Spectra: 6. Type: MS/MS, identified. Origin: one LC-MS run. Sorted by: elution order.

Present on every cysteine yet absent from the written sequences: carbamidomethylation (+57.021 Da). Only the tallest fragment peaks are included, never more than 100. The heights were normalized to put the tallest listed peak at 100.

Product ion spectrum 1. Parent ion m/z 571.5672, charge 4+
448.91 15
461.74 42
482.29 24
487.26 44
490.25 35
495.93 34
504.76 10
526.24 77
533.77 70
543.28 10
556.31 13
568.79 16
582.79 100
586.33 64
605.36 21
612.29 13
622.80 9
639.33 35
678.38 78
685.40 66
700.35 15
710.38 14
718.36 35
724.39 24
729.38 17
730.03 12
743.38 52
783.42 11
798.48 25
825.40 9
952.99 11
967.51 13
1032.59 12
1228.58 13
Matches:
1. IHKDLLKNECPHIVVGTPGR [90%]
Modified residues: only the fixed ones | Precursor error: +3.5 ppm | Backbone bonds with an ion: 8 of 19
Ion assignments: 487.26 is y5, 495.93 is b12³⁺, 586.33 is y6, 678.38 is y18³⁺, 685.40 is y7, 718.36 is y13²⁺, 743.38 is b12²⁺, 798.48 is y8, 952.99 is y17²⁺, 1032.59 is y10

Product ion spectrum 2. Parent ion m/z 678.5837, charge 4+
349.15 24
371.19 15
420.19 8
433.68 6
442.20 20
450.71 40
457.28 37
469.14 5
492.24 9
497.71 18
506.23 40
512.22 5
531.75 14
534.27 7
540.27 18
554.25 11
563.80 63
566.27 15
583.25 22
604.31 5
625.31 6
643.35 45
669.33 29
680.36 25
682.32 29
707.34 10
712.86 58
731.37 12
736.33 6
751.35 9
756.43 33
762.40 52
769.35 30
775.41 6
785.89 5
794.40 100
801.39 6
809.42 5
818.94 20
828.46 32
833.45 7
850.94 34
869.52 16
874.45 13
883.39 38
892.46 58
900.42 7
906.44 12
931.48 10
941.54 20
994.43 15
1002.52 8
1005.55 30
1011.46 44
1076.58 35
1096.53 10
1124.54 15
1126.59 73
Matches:
1. KDHSDVSNQLYANYAIGKDVQAM[Oxidation]K [90%]
Modified residues: oxidation on M23 | Precursor error: +1.3 ppm | Backbone bonds with an ion: 11 of 23
Ion assignments: 349.15 is internal-YAN, 420.19 is internal-ANYA, 433.68 is b8-NH3²⁺, 442.20 is b8²⁺, 497.71 is b9-NH3²⁺, 506.23 is b9²⁺, 512.22 is internal-YANY, 554.25 is b10-NH3²⁺, 583.25 is b5, 682.32 is b6, 707.34 is y6, 712.86 is y13²⁺, 751.35 is b7-H2O, 762.40 is y14-CH4SO²⁺, 769.35 is b7, 785.89 is y14-NH3²⁺, 794.40 is y14²⁺, 818.94 is y15-CH4SO²⁺, 828.46 is y8-CH4SO, 850.94 is y15²⁺, 874.45 is y8-H2O, 883.39 is b8, 892.46 is y8, 906.44 is y16-NH3²⁺, 941.54 is y9-CH4SO, 994.43 is b9-NH3, 1005.55 is y9, 1011.46 is b9, 1076.58 is y10, 1124.54 is b10
Likely co-fragmented peptide: NNPCLIGEPGVGK (2+, m/z 677.84): 457.28 is y5, 756.43 is y8, 869.52 is y9, 1126.59 is y11

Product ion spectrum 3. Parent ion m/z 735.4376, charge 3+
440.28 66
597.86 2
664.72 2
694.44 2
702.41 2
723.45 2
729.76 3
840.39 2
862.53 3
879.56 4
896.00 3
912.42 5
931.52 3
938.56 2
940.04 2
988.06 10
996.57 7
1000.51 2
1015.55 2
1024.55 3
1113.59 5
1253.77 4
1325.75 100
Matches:
1. VILATNRIESLDPALLRPGR [90%]
Modified residues: none | Precursor error: +4.9 ppm | Backbone bonds with an ion: 5 of 19
Ion assignments: 440.28 is y8²⁺, 597.86 is y11²⁺, 664.72 is y18³⁺, 694.44 is y6-NH3, 729.76 is p-NH3³⁺, 862.53 is y8-NH3, 879.56 is y8, 896.00 is y16-NH3²⁺, 931.52 is y17-NH3²⁺, 938.56 is b17²⁺, 940.04 is y17²⁺, 988.06 is y18-NH3²⁺, 996.57 is y18²⁺, 1325.75 is b12

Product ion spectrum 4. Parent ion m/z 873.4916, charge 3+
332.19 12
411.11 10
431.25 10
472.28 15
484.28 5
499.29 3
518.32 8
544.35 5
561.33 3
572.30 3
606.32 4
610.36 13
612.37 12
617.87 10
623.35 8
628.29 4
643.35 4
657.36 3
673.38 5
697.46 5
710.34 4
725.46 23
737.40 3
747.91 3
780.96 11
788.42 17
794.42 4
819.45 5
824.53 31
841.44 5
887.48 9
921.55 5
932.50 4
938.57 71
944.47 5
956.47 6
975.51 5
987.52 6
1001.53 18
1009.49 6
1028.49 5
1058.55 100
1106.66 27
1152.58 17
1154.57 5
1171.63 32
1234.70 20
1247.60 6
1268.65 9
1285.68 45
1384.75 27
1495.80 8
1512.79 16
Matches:
1. KIAADLLVNPAQVNIGNVDELVANK [99%]
Modified residues: none | Precursor error: +3.5 ppm | Backbone bonds with an ion: 18 of 24
Ion assignments: 332.19 is y3, 431.25 is y4, 499.29 is b5, 518.32 is b10²⁺, 544.35 is y5, 612.37 is b6, 617.87 is b12²⁺, 623.35 is internal-PAQVNI, 643.35 is y12²⁺, 673.38 is y6, 697.46 is a7, 725.46 is b7, 747.91 is y14-H2O²⁺, 780.96 is b15²⁺, 788.42 is y7, 824.53 is b8, 887.48 is y8, 921.55 is b9-NH3, 938.57 is b9, 1001.53 is y9, 1058.55 is y10, 1106.66 is b11, 1171.63 is y11, 1234.70 is b12, 1268.65 is y12-NH3, 1285.68 is y12, 1384.75 is y13, 1495.80 is y14-NH3, 1512.79 is y14

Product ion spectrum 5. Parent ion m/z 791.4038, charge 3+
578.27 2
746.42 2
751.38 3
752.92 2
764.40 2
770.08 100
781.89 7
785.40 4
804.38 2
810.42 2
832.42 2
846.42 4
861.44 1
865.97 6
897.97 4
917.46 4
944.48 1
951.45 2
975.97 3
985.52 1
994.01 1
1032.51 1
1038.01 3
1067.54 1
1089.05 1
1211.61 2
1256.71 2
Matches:
1. [Gln->pyro-Glu]-QYFRPEFLNRLDEM[Oxidation]IVFR [90%]
Modified residues: cyclisation to pyroglutamate on the N-terminus and oxidation on M14 | Precursor error: +4.7 ppm | Backbone bonds with an ion: 5 of 17
Ion assignments: 578.27 is b4, 746.42 is y6-CH4SO, 770.08 is p-CH4SO³⁺, 781.89 is b12²⁺, 785.40 is p-H2O³⁺, 804.38 is b6, 810.42 is y6, 846.42 is b13²⁺, 865.97 is y14-CH4SO²⁺, 897.97 is y14²⁺, 951.45 is b7

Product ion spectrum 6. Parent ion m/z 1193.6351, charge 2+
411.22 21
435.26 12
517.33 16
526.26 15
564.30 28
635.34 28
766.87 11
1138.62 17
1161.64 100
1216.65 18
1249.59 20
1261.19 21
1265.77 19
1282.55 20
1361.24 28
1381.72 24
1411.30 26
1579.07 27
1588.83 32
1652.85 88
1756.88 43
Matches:
1. [Gln->pyro-Glu]-QIPIEAVFQKDEM[Oxidation]IDIIGVTK [90%]
Modified residues: cyclisation to pyroglutamate on the N-terminus and oxidation on M13 | Precursor error: +2.3 ppm | Backbone bonds with an ion: 7 of 20
Ion assignments: 435.26 is b4, 517.33 is y5, 564.30 is b5, 635.34 is b6, 1161.64 is p-CH4SO²⁺, 1381.72 is b12, 1652.85 is y14, 1756.88 is b15

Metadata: The analysed material came from Arabidopsis thaliana. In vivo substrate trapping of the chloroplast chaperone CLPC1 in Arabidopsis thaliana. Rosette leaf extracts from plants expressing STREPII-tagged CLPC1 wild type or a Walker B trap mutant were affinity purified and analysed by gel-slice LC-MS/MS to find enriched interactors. Recorded for this sample: material: rosette leaf, StrepTactin affinity eluate. Digestion enzyme: trypsin. The measurements were made on Q Exactive.